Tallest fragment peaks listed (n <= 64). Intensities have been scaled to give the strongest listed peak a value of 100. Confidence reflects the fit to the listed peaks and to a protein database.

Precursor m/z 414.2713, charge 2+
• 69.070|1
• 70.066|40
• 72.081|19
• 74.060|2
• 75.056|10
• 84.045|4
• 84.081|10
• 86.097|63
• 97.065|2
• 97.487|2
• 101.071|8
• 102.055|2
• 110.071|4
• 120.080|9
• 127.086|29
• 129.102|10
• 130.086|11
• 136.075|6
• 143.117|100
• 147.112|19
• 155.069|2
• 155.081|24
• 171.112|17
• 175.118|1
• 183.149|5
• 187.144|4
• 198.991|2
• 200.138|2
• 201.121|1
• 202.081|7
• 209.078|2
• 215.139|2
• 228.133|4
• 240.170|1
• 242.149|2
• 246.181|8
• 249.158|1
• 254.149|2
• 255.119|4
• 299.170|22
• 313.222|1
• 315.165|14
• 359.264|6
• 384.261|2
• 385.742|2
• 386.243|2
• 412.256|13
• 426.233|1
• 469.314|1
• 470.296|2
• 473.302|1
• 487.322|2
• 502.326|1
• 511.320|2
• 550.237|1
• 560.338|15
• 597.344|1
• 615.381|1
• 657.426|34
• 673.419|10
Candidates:
#1 GIGLQLVK, probability 0.99
Precursor mass error: +0.5 ppm
Intensity explained: 62%
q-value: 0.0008
Protein match: Benzil reductase ((S)-benzoin forming) IRC24 (IRC24, P40580)
Residues: 13-20
Measured neutral mass: 826.528 Da
Order not fixed by the main ion series: G1-I2
Fragment assignments:
| m/z | ion |
|---|---|
| 143.12 | a2 |
| 86.10 | immonium L/I |
| 657.43 | y6 |
| 299.17 | int. GLQ |
| 147.11 | y1 |
| 72.08 | immonium V |
| 171.11 | b2 |
| 412.26 | int. IGLQ |
| 130.09 | y1-NH3 |
| 84.08 | immonium K-NH3 |
| 129.10 | y1-H2O |
| 246.18 | y2 |
| 101.07 | immonium Q |
| 359.26 | y3 |
| 228.13 | b3 |
| 84.05 | immonium Q-NH3 |
| 200.14 | a3 |
| 242.15 | int. LQ |
| 487.32 | y4 |
| 470.30 | y4-NH3 |
| 469.31 | y4-H2O |

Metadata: Sample from Saccharomyces cerevisiae. Yeast grown in YPD to mid-log phase and lysed by cryogrinding with NEM. Lysate was native or urea-denatured, then pulled down with OtUBD or control resin and eluted with glycine pH 2.5. Proteins were MMTS-alkylated, trypsin-digested and analysed by LC-MS/MS on a Q Exactive. The sample: material: whole cell lysate, affinity pulldown eluate; medium: YPD; time: mid-exponential phase. Proteins were cut into peptides with trypsin. Instrument of acquisition: Q Exactive.